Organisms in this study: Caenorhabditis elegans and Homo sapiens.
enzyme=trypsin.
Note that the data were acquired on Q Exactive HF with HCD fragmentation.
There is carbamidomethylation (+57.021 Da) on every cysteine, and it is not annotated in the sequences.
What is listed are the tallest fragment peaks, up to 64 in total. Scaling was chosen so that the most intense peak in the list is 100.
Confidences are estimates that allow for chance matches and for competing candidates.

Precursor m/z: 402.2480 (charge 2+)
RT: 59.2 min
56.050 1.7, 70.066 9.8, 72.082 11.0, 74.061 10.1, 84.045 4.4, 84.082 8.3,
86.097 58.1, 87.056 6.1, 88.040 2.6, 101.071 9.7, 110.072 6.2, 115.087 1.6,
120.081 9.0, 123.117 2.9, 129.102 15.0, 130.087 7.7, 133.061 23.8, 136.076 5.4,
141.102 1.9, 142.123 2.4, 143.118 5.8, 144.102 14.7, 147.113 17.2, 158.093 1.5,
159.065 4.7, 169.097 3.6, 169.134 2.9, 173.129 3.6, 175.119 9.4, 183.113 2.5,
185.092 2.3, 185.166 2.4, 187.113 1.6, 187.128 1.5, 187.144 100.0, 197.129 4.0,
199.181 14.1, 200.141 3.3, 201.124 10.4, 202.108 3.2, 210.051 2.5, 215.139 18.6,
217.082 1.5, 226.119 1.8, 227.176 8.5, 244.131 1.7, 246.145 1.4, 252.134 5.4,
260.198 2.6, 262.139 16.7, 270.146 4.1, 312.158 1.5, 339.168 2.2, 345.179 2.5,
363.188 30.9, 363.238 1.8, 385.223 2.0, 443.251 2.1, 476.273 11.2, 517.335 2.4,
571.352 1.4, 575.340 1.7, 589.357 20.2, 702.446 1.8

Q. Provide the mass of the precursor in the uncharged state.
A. By the relation M = (m/z − 1.00728) × 2, M is 802.481 Da.

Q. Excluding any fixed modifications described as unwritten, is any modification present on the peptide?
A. No.

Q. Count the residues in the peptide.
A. 7 residues long.

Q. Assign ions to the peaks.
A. 147.11 y1, 262.14 y2, 363.19 y3, 476.27 y4, 589.36 y5, 702.45 y6, 215.14 b2, 129.10 y1-H2O, 130.09 y1-NH3, 244.13 y2-H2O, 345.18 y3-H2O, 571.35 y5-H2O, 197.13 b2-H2O, 74.06 a1, 187.14 a2, 199.18 internal LL-CO, 217.08 internal TD, 227.18 internal LL, 443.25 internal LITD, 84.08 imm. K-NH3, 86.10 imm. L/I, 88.04 imm. D

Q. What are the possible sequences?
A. TLLITDK
Certainty: very strong, 99%

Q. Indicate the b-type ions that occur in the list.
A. b2.

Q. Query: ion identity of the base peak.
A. mz=187.144; ion=a2; description=the first 2 residues (TL), charge 1+, minus CO

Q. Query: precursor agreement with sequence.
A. The expected m/z is 402.2473, making the error +1.8 ppm.

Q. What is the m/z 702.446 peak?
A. That's y6 at m/z 702.446, in other words the last 6 residues (LLITDK), charge 1+.